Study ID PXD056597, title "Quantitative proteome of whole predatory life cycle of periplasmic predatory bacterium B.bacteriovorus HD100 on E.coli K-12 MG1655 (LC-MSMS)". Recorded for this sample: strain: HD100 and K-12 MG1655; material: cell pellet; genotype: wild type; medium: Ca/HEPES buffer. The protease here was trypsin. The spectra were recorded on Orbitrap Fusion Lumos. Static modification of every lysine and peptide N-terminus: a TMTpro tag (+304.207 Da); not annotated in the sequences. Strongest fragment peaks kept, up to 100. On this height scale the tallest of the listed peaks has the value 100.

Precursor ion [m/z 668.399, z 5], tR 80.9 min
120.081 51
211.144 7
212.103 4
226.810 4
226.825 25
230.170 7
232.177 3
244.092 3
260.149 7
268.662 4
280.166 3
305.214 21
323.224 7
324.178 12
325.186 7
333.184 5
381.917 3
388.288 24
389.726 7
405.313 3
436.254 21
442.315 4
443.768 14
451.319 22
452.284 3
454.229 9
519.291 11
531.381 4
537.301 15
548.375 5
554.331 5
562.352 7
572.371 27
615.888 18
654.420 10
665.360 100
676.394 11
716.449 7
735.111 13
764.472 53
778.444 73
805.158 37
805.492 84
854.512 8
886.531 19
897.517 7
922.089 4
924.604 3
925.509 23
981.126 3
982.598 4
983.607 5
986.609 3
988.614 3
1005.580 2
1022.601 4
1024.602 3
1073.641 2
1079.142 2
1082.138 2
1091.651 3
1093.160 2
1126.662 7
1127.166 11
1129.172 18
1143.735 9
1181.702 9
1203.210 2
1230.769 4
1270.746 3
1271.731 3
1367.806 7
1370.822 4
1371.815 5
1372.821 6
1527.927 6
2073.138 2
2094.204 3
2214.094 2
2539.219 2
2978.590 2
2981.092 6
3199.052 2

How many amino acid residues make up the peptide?
Number of residues: 18.

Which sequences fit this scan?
{"MTQLFPLNEKPSLSPYKK": "very high, 99%"}

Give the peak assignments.
120.081 (Imm-F), 211.144 (int PL), 244.092 (int NE), 305.214 (intact tag), 325.186 (int PLN), 381.917 (y4+++), 436.254 (b1), 442.315 (y2++), 451.319 (y1), 454.229 (int PLNE), 519.291 (b2-H2O), 537.301 (b2), 562.352 (int EK), 572.371 (y4++), 615.888 (y5++), 665.360 (b3), 676.394 (int NEK), 735.111 (y11+++), 764.472 (y8++), 778.444 (b4), 805.158 (y13+++), 805.492 (y13+++ isotope), 886.531 (int PLNEK), 897.517 (a5), 925.509 (b5), 1093.160 (y11-H2O++), 1143.735 (y4), 1230.769 (y5), 1527.927 (y8)

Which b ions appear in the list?
b1, b2, b3, b4 and b5.

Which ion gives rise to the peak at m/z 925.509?
Peak at m/z 925.509, assigned b5: the first 5 residues (MTQLF), charge 1+.

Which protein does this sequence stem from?
Uncharacterized protein (Bd2386, Q6MKK2), residues 1 to 18.